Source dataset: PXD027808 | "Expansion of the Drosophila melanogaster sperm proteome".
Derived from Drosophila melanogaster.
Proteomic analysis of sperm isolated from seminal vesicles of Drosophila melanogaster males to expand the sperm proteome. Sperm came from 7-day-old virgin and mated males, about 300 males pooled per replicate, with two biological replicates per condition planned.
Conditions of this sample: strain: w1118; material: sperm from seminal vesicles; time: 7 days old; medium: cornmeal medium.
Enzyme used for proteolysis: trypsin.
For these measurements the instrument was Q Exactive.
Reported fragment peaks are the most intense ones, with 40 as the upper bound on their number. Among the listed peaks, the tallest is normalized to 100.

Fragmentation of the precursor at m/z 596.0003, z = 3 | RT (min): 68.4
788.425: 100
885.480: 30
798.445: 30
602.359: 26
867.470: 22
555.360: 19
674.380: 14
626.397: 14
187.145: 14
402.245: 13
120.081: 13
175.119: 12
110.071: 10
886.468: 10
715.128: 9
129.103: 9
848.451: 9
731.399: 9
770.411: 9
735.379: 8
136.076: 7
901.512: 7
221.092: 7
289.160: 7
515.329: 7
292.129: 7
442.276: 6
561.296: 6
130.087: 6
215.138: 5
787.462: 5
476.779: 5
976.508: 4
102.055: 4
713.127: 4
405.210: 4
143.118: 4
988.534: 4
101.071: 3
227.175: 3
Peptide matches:
1) RTAILAGDSIGESILNR (99%)
Chemical formula: C75H132N24O26 | Theoretical neutral mass: 1784.9745 Da | Precursor error: +2.6 ppm | Bond coverage: 12 of 16 | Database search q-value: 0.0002 | From protein: CG6332 protein (Theg, Q9VD59) | Organism: Drosophila melanogaster | Order taken from the database: R1-I4, G7-D8
Interpreted peaks: 175.119 [y1] | 289.160 [y2] | 402.245 [y3] | 515.329 [y4] | 602.359 [y5] | 731.399 [y6] | 788.425 [y7] | 901.512 [y8] | 988.534 [y9] | 442.276 [b4] | 555.360 [b5] | 626.397 [b6] | 798.445 [b8] | 885.480 [b9] | 770.411 [y7-H2O] | 867.470 [b9-H2O] | 227.175 [internal IL] | 102.055 [immonium E]